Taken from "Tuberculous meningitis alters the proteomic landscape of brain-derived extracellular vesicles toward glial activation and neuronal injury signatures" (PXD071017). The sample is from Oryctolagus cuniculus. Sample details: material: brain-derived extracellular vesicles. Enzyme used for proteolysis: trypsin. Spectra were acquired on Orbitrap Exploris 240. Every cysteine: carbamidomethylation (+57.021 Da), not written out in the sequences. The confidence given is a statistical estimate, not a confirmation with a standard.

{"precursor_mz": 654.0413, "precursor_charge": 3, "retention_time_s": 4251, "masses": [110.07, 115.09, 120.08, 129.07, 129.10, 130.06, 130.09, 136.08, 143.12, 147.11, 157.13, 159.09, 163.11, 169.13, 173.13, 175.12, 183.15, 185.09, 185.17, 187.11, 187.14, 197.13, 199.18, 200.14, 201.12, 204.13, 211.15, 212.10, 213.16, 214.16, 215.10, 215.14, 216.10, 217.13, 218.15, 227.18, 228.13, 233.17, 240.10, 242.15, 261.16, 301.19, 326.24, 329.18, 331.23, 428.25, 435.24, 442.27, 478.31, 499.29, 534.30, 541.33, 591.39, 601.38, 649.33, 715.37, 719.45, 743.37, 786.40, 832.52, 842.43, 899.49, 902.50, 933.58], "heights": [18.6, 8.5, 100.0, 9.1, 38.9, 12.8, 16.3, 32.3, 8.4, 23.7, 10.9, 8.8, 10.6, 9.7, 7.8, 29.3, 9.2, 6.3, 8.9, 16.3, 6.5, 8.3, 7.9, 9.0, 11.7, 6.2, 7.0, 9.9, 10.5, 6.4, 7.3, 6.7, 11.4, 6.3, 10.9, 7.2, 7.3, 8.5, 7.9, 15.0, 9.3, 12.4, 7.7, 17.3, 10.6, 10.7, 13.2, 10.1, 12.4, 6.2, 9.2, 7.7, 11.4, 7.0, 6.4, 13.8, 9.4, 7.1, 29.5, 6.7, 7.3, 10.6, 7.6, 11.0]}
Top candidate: KEQLSEALQTLQLFLAK - 99%
PTMs: none | Precursor error: -1.0 ppm | Matched intensity: 44% | Bonds covered: 12 of 16 | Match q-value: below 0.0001 | Taxon: Oryctolagus cuniculus | Observed mass: 1959.102 Da | Order not fixed by the main ion series: K1-L4, S5-E6
Identified fragments: immonium F 120.08; y1-H2O 129.10; y1-NH3 130.09; y1 147.11; b3-NH3++ 185.09; y2-H2O 200.14; y2-NH3 201.12; y2 218.15; internal QLS 329.18; y3 331.23; y4 478.31; b4 499.29; y5 591.39; b6 715.37; y6 719.45; b7 786.40; y7 832.52; b8 899.49; y8 933.58